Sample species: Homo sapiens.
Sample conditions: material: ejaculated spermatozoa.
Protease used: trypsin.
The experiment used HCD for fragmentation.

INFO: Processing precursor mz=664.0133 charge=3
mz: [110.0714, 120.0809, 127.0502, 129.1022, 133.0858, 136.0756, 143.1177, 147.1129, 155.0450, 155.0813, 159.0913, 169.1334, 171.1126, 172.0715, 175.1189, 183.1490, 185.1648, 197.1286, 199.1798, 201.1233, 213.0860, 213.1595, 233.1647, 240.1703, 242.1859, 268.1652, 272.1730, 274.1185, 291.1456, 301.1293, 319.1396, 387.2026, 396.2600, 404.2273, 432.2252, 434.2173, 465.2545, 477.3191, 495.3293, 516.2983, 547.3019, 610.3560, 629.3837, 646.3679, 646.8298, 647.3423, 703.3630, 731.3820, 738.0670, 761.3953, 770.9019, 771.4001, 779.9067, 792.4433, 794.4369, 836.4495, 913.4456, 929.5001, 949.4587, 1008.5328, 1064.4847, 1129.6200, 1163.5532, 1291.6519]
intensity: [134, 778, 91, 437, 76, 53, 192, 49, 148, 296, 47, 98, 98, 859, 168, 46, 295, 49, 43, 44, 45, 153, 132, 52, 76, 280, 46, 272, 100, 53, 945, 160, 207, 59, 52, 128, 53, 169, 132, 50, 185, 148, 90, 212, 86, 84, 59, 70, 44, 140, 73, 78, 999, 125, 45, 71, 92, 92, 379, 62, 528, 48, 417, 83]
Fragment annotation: y1 +R (175.1189), y3 +C[+57.0215]V (434.2173), y4 +L (547.3019), y5 +V (646.3679), y6 +D (761.3953), y8 +GM (949.4587), y9 +D (1064.4847), y10 +V (1163.5532), y11 +K (1291.6519), y13 2+ +GL (731.3820), y14 2+ +P (779.9067), y15 2+ +I (836.4495), b2 +GN (172.0715), b3 +F (319.1396), b4 +I (432.2252), y14-H2O 2+ (770.9019), y14-NH3 2+ (771.4001), b2-NH3 (155.0450), b3-H2O (301.1293), a3 (291.1456), a4 (404.2273), internal GL-CO (143.1177), internal PG (155.0813), internal GL (171.1126), internal VL-CO (185.1648), internal VL (213.1595), internal LK (242.1859), internal IPG (268.1652), internal PGLK (396.2600), internal PGLKV (495.3293), internal PGLKVD (610.3560), immonium F (120.0809)
Plausible peptides:
1) GNFIPGLKVDGMDVLC[+57.0215]VR - very strong, 99%
PTMs: carbamidomethylation on C16
Formula: C87H144N24O25S2
Theoretical neutral mass: 1989.0176 Da
Precursor error: +0.2 ppm
Matched intensity: 74%
Taxon: Homo sapiens
Neutral mass: 1989.018 Da